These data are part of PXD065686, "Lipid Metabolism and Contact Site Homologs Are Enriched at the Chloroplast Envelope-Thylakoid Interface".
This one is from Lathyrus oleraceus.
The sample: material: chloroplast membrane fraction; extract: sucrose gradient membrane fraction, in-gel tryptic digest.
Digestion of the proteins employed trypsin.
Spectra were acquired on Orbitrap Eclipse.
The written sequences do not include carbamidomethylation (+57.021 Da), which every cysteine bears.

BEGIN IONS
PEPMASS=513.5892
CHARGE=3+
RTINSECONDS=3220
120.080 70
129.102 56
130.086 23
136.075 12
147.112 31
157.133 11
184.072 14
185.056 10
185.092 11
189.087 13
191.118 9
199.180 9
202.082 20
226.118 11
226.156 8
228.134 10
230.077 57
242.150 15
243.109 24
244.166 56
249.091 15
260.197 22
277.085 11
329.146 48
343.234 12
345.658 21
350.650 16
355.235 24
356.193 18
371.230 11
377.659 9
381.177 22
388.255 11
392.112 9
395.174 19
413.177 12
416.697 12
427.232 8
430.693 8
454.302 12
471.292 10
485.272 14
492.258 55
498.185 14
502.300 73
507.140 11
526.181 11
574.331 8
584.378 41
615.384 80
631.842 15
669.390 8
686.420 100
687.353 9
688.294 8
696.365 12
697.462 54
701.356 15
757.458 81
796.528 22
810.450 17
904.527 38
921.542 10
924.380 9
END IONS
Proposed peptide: M[Oxidation]EDN[Deamidated]KFAALNQLK
Assignment confidence: 0.99
PTMs: oxidation on M1 and deamidation on N4
Theoretical neutral mass: 1537.7446 Da
Cleavages seen: 12 of 12
Precursor neutral mass: 1537.746 Da
Stretches of unproven order: none
Peak assignments:
  147.112 y1
  260.197 y2
  388.255 y3
  502.300 y4
  615.384 y5
  686.420 y6
  757.458 y7
  904.527 y8
  574.331 y10 2+
  631.842 y11 2+
  696.365 y12 2+
  277.085 b2
  392.112 b3
  507.140 b4
  924.380 b8
  129.102 y1-H2O
  130.086 y1-NH3
  371.230 y3-NH3
  485.272 y4-NH3
  669.390 y6-NH3
  687.353 y12-H2O 2+
  249.091 a2
  492.258 precursor-CH4SO 3+
  228.134 int. LN
  242.150 int. QL
  243.109 int. NQ
  356.193 int. LNQ
  427.232 int. ALNQ
  120.080 F immonium